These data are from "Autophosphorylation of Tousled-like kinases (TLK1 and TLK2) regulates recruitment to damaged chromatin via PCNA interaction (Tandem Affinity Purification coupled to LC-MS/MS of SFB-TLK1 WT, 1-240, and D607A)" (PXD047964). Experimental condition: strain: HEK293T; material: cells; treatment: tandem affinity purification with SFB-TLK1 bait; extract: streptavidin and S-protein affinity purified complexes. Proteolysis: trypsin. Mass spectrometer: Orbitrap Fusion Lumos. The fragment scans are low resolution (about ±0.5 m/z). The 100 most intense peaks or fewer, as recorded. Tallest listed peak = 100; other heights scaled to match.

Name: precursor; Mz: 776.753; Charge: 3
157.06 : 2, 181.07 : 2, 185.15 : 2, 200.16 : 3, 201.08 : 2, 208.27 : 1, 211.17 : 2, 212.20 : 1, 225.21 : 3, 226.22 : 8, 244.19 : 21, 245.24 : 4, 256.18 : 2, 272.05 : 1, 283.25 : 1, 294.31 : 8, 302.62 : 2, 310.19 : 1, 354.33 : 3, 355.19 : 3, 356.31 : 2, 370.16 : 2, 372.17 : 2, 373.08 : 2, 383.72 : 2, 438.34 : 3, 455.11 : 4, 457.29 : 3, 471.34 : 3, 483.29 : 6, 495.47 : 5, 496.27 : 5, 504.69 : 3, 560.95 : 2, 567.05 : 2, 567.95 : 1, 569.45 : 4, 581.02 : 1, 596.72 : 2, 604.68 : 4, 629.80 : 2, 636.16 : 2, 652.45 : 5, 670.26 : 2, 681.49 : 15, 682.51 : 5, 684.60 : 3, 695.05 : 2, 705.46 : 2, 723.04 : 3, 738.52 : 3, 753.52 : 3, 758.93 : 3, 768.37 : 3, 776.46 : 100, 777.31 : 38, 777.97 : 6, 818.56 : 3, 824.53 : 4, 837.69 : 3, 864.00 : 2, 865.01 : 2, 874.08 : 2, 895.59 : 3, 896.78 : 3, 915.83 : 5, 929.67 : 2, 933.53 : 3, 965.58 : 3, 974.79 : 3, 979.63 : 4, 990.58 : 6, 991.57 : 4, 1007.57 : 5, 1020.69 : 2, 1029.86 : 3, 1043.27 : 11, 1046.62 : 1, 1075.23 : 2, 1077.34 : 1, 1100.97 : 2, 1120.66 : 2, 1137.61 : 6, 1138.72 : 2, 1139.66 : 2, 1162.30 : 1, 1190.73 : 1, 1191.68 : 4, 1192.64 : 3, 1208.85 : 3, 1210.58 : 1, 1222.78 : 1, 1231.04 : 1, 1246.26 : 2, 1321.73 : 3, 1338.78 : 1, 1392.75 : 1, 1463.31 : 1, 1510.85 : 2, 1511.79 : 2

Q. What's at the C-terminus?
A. K, lysine.

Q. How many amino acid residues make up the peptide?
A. Length: 22 residues.

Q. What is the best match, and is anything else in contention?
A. VRPNSPSPTALAFGDHPIVQPK (99%)

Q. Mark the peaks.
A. y2-H2O = 226.22; y2 = 244.19; b2 = 256.18; y3-NH3 = 355.19; y3 = 372.17; y4 = 471.34; b11 2+ = 560.95; y10 2+ = 569.45; y6 = 681.49; y6 M+1 = 682.51; y7 = 818.56; b16 2+ = 824.53; b17-H2O 2+ = 864.00; b18 2+ = 929.67; y8 = 933.53; y9 = 990.58; y9 M+1 = 991.57; b10 = 1007.57; b20 2+ = 1043.27; b11 = 1120.66; y10 = 1137.61; y10 M+1 = 1138.72; y11-H2O = 1190.73; b12 = 1191.68; b12 M+1 = 1192.64; y12 = 1321.73; b13 = 1338.78; y13 = 1392.75; b15 = 1510.85; b15 M+1 = 1511.79

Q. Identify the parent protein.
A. Serine/threonine-protein kinase tousled-like 1 (TLK1, Q9UKI8), residues 184 to 205.

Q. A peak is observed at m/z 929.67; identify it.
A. m/z 929.67 is due to b18 2+, that is, the first 18 residues (VRPNSPSPTALAFGDHPI), charge 2+.